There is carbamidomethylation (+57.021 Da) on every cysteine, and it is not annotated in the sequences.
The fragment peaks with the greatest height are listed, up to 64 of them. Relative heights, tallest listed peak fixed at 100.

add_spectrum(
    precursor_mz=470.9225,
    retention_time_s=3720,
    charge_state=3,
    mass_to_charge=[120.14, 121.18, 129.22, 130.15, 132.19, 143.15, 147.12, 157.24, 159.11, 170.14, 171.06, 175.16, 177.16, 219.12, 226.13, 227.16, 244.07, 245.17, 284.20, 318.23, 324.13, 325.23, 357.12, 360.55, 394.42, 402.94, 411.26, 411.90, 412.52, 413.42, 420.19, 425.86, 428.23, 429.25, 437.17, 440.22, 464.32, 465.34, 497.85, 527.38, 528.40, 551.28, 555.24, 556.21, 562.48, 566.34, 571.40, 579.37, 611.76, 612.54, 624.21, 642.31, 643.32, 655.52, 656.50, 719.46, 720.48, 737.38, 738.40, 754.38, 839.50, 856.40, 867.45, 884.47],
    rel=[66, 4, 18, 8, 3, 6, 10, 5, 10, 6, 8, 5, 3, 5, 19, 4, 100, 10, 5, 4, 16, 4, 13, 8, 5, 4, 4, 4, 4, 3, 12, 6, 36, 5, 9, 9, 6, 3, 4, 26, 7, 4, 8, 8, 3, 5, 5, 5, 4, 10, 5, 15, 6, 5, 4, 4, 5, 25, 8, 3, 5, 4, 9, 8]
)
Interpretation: WHIENGFVAIPK
Conf.: 99%
Could also be: none
Modified residues: none
Precursor error: +0.1 ppm
Intensity explained: 59%
Bonds covered: 9 of 11
Residues the ladder does not order: W1-H2, N5-G6
Fragment matches:
m/z 147.12: y1
m/z 244.07: y2
m/z 357.12: y3
m/z 428.23: y4
m/z 527.38: y5
m/z 324.13: b2
m/z 437.17: b3
m/z 219.12: b3²⁺
m/z 566.34: b4
m/z 737.38: b6
m/z 884.47: b7
m/z 226.13: y2-H2O
m/z 411.26: y4-NH3
m/z 420.19: b3-NH3
m/z 120.14: imm F
m/z 159.11: imm W
m/z 429.25: y4+i
m/z 528.40: y5+i
m/z 738.40: b6+i

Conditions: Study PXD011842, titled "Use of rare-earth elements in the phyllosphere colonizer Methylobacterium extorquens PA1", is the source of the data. Organism of origin: Methylorubrum extorquens PA1. Conditions of this sample: strain: PA1; material: bacterial cells. The protease here was trypsin. Setup: Orbitrap Fusion, HCD. Expect fragment mass errors of up to 0.5 m/z.